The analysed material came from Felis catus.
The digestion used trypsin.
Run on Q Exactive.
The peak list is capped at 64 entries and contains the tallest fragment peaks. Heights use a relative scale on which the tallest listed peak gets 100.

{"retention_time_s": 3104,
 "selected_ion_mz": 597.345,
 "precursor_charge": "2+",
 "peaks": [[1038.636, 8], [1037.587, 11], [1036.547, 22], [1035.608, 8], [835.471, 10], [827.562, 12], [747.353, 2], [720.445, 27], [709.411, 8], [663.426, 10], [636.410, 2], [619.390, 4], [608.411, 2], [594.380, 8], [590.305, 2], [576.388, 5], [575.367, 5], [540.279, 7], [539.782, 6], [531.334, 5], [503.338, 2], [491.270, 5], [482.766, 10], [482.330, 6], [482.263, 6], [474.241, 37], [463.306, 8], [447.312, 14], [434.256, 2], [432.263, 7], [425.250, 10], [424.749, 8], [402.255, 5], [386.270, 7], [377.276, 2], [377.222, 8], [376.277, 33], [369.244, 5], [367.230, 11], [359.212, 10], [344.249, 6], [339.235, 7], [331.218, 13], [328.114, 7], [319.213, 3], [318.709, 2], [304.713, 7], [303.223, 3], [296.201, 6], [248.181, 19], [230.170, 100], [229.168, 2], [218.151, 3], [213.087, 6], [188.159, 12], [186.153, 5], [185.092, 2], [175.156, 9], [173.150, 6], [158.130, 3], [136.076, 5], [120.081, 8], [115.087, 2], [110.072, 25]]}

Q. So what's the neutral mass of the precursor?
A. 1192.675 Da. Working: subtract the proton mass 1.00728 from the m/z, then multiply by 2.

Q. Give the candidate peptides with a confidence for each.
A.
  (+229.16)-EN(+0.98)GSLSK(+229.16) | 99%

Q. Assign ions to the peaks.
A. y1 (376.277), y2 (463.306), y3 (576.388), y4 (663.426), y5 (720.445), y6 (835.471), b1 (359.212), b2 (474.241), a1 (331.218), tag ion (230.170)